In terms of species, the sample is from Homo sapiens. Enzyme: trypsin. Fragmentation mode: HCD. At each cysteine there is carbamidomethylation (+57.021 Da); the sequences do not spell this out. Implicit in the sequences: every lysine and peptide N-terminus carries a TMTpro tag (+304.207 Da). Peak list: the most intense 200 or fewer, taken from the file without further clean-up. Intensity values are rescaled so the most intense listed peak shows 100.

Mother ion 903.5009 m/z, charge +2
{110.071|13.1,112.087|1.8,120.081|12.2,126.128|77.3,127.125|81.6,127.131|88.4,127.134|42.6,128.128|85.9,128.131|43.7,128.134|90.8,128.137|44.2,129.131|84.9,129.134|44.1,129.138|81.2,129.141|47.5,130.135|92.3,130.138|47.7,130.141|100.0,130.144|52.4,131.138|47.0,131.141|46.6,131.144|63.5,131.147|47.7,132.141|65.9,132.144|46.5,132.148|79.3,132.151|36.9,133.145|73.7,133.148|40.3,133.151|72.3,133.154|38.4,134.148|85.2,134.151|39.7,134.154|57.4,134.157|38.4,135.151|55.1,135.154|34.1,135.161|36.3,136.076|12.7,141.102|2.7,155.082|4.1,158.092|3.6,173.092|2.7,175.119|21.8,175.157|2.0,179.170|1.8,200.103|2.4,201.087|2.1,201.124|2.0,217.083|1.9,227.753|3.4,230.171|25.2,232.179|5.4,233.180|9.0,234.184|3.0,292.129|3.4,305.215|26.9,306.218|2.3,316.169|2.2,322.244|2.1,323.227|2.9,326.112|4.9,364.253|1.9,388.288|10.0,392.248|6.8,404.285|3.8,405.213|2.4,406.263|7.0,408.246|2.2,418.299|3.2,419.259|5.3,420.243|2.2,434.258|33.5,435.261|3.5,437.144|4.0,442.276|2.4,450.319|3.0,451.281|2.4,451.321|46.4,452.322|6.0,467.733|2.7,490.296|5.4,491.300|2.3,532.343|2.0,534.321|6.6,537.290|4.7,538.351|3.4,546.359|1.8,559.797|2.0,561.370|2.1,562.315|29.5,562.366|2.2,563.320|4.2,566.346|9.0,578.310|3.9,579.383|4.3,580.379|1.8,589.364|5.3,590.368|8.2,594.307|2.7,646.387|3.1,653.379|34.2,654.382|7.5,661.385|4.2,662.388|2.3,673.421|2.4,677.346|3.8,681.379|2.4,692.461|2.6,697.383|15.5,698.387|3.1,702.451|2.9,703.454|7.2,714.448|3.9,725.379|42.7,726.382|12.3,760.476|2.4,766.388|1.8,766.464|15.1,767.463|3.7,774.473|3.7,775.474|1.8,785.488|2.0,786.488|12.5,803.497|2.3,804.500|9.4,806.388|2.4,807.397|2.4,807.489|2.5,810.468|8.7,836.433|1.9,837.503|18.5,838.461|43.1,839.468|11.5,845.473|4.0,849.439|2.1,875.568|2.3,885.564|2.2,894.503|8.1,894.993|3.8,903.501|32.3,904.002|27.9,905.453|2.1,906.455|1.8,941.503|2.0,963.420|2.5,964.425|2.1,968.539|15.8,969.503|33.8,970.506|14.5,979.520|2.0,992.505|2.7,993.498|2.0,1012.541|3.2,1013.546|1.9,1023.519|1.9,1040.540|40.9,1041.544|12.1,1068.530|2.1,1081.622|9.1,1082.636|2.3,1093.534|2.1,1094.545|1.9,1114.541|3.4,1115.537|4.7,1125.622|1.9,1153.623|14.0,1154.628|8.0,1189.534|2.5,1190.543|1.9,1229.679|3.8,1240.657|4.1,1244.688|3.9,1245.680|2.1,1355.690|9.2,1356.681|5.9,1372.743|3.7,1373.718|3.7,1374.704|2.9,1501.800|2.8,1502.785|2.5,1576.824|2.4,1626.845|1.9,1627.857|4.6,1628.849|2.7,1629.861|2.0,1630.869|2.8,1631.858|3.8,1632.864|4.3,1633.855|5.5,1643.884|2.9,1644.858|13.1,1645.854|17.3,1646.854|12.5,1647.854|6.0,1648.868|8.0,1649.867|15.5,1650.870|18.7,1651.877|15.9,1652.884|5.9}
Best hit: EQYLMAISDK (confidence 0.99)
PTMs: only the fixed ones
Theoretical neutral mass: 1804.9890 Da
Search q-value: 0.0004
Measured neutral mass: 1804.987 Da
Fragment annotation: tag reporter = 126.128; tag reporter = 127.125; tag reporter = 127.131; tag reporter = 127.134; tag reporter = 128.128; tag reporter = 128.131; tag reporter = 128.134; tag reporter = 128.137; tag reporter = 129.131; tag reporter = 129.134; tag reporter = 129.138; tag reporter = 129.141; tag reporter = 130.135; tag reporter = 130.138; tag reporter = 130.141; tag reporter = 130.144; tag reporter = 131.138; tag reporter = 131.141; tag reporter = 131.144; tag reporter = 131.147; tag reporter = 132.141; tag reporter = 132.144; tag reporter = 132.148; tag reporter = 132.151; tag reporter = 133.145; tag reporter = 133.148; tag reporter = 133.151; tag reporter = 133.154; tag reporter = 134.148; tag reporter = 134.151; tag reporter = 134.154; tag reporter = 134.157; tag reporter = 135.151; tag reporter = 135.154; tag reporter = 135.161; imm(Y) = 136.076; IS internal = 201.124; QY internal = 292.129; whole tag = 305.215; whole tag M+1 = 306.218; LMA internal = 316.169; QYL internal = 405.213; a1 = 406.263; y5++ = 419.259; b1 = 434.258; b1 M+1 = 435.261; y1 = 451.321; y1 M+1 = 452.322; a2 = 534.321; b2 = 562.315; b2 M+1 = 563.320; y2 = 566.346; y3 = 653.379; y3 M+1 = 654.382; a3 = 697.383; a3 M+1 = 698.387; b3 = 725.379; b3 M+1 = 726.382; y4 = 766.464; y4 M+1 = 767.463; a4 = 810.468; y5 = 837.503; b4 = 838.461; b4 M+1 = 839.468; precursor-H2O++ = 894.503; precursor-NH3++ = 894.993; precursor++ = 903.501; precursor++ M+1 = 904.002; a5 = 941.503; y6 = 968.539; b5 = 969.503; b5 M+1 = 970.506; a6 = 1012.541; a6 M+1 = 1013.546; b6-NH3 = 1023.519; b6 = 1040.540; b6 M+1 = 1041.544; y7 = 1081.622; a7 = 1125.622; b7 = 1153.623; b7 M+1 = 1154.628; b8 = 1240.657; y8 = 1244.688; y8 M+1 = 1245.680; b9 = 1355.690; b9 M+1 = 1356.681; y9 = 1372.743